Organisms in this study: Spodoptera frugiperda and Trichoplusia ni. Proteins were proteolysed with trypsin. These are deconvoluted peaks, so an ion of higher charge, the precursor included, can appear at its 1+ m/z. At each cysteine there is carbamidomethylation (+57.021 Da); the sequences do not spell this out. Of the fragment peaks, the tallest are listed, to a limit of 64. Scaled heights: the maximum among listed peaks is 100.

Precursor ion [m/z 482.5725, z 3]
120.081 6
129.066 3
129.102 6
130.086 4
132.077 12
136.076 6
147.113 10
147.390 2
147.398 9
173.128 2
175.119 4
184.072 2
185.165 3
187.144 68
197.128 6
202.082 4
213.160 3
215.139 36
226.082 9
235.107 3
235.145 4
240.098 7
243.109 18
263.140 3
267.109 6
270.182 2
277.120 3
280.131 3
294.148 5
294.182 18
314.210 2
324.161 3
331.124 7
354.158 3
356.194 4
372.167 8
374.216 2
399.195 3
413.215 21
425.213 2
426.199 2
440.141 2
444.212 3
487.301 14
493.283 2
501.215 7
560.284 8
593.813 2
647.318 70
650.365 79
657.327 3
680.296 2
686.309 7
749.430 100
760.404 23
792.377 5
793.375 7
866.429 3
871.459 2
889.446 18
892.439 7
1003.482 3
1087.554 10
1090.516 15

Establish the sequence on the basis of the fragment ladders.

The precursor ion at m/z 482.5725 carries charge 3+, so its neutral mass is 1444.696 Da.

y fragments, read from the C-terminus, starting with one water and one proton (19.018):
y1 147.113: +128.095 = K
y3 413.215: +266.102 = a gap (could be E + H, in either order)
y4 560.284: +147.069 = F
y5 647.318: +87.034 = S
y6 760.404: +113.086 = L/I
y7 889.446: +129.042 = E
y8 1003.482: +114.036 = N
y9 1090.516: +87.034 = S
End of the y ladder to MH+: 355.19 = a stretch of undetermined residues

The b series goes from the N-terminus, and its starting value is a proton (1.007):
b2 243.109: +242.102 = a gap (could be N + Q, in either order)
b3 356.194: +113.085 = L/I
b(n) 686.309: +330.115 = a stretch of undetermined residues

So far the sequence reads <242.102>LSNELSF<266.102>K, with masses in place of the unread parts. Read L as L or I.

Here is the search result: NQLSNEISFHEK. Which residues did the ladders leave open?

Gap 242.102 -> NQ (242.102)
Gap 266.102 -> HE (266.102)
The peptide's calculated mass is 1444.695 Da.

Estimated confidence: 99%
Labelled peaks: 120.08 is Imm-F | 129.10 is y1-18 | 130.09 is y1-17 | 147.11 is y1 | 226.08 is b2-17 | 243.11 is b2 | 324.16 is y5(2+) | 331.12 is int SNE | 354.16 is int SFH-18 | 356.19 is b3 | 372.17 is int SFH | 413.22 is y3 | 425.21 is b4-18 | 426.20 is b4-17 | 444.21 is int LSNE | 560.28 is y4 | 647.32 is y5 | 657.33 is y11-18(2+) | 686.31 is b6 | 760.40 is y6 | 889.45 is y7 | 1003.48 is y8 | 1090.52 is y9